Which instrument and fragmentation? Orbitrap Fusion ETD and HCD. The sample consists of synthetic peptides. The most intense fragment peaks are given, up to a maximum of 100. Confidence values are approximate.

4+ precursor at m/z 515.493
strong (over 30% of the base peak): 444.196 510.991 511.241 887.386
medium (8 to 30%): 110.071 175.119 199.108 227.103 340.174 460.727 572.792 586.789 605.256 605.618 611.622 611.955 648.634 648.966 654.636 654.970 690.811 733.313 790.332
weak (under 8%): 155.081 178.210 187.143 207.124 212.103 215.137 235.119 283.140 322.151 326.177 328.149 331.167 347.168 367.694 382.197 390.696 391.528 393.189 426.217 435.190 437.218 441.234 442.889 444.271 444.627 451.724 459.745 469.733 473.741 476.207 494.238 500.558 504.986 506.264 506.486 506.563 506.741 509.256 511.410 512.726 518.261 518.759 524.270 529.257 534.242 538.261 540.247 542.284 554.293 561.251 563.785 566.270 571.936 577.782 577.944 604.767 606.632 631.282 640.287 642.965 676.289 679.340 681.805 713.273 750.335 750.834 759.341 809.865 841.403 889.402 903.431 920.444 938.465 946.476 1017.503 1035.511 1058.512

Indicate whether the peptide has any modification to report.
Nope.

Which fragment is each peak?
{"110.071": "immonium H", "155.081": "internal-PG", "175.119": "y(1)", "187.143": "internal-TL-CO", "199.108": "a(2)", "207.124": "internal-PH-CO", "212.103": "internal-PGG", "215.137": "internal-TL", "227.103": "b(2)", "235.119": "internal-PH", "283.140": "internal-PGGA", "322.151": "internal-SPH", "328.149": "b(3)", "331.167": "b(6)-H2O^2+", "340.174": "b(6)^2+", "347.168": "y(3)", "390.696": "b(7)^2+", "391.528": "b(11)^3+", "393.189": "internal-ASPH", "426.217": "b(8)^2+", "435.190": "y(9)-H2O^2+", "441.234": "b(4)", "442.889": "b(13)^3+", "444.196": "y(9)^2+", "460.727": "b(9)-H2O^2+", "469.733": "b(9)^2+", "476.207": "y(4)", "506.563": "y(15)^3+", "509.256": "b(10)-H2O^2+", "510.991": "parent-H2O^4+", "511.241": "parent-NH3^4+", "512.726": "y(10)^2+", "518.261": "b(10)^2+", "518.759": "b(10)^2+ isotope", "524.270": "b(5)-H2O", "540.247": "y(16)^3+", "542.284": "b(5)", "561.251": "y(11)^2+", "577.782": "b(11)-H2O^2+", "577.944": "y(17)^3+", "586.789": "b(11)^2+", "604.767": "y(12)^2+", "605.256": "y(5)", "611.622": "y(18)^3+", "611.955": "y(18)^3+ isotope", "631.282": "y(13)-H2O^2+", "640.287": "y(13)^2+", "654.636": "y(19)^3+", "654.970": "y(19)^3+ isotope", "676.289": "y(6)", "679.340": "b(6)", "681.805": "y(14)-H2O^2+", "690.811": "y(14)^2+", "733.313": "y(7)", "750.335": "y(15)-H2O^2+", "750.834": "y(15)-NH3^2+", "759.341": "y(15)^2+", "790.332": "y(8)", "809.865": "y(16)^2+", "887.386": "y(9)", "920.444": "b(9)-H2O", "938.465": "b(9)", "1017.503": "b(10)-H2O", "1035.511": "b(10)"}

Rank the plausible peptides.
PETLTHTASPHPGGAEEGDR, probability 0.99